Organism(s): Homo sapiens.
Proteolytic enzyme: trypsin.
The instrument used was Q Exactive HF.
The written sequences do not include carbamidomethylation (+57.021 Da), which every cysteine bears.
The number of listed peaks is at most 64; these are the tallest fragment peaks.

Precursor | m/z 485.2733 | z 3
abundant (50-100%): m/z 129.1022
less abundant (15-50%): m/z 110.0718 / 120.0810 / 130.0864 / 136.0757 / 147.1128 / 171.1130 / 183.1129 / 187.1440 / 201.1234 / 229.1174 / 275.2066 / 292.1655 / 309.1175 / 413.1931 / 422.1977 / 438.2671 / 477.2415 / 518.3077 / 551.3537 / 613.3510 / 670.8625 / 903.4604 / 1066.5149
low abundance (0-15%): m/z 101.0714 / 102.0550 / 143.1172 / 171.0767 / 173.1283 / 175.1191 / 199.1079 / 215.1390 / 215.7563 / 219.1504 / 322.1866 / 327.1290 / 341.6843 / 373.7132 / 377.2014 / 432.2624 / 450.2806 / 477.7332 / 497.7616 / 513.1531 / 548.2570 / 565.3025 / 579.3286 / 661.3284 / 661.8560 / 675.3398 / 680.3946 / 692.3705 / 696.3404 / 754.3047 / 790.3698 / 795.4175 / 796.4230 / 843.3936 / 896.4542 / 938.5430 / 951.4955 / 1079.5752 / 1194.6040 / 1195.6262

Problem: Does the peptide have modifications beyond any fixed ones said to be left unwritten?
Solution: Yes. Modification list: deamidation on Q7.

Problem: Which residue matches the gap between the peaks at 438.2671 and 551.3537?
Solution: The residue mass of leucine or isoleucine (L/I) is 113.0841, which matches the gap of 113.0866.

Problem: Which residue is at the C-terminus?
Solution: Lysine (K)

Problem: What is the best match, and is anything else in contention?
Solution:
#1 LDFREIQ(deam)IYKK, 99%

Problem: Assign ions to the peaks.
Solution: 147.11 -> y(1) | 275.21 -> y(2) | 438.27 -> y(3) | 551.35 -> y(4) | 680.39 -> y(5) | 613.35 -> y(9)++ | 670.86 -> y(10)++ | 229.12 -> b(2) | 661.33 -> b(5) | 903.46 -> b(7) | 129.10 -> y(1)-H2O | 130.09 -> y(1)-NH3 | 661.86 -> y(10)-H2O++ | 201.12 -> a(2) | 102.06 -> imm(E) | 120.08 -> imm(F) | 136.08 -> imm(Y)

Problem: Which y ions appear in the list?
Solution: y1, y2, y3, y4, y5, y9 and y10.

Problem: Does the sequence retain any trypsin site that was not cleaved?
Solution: 2; cleavage was missed after R4 and K10.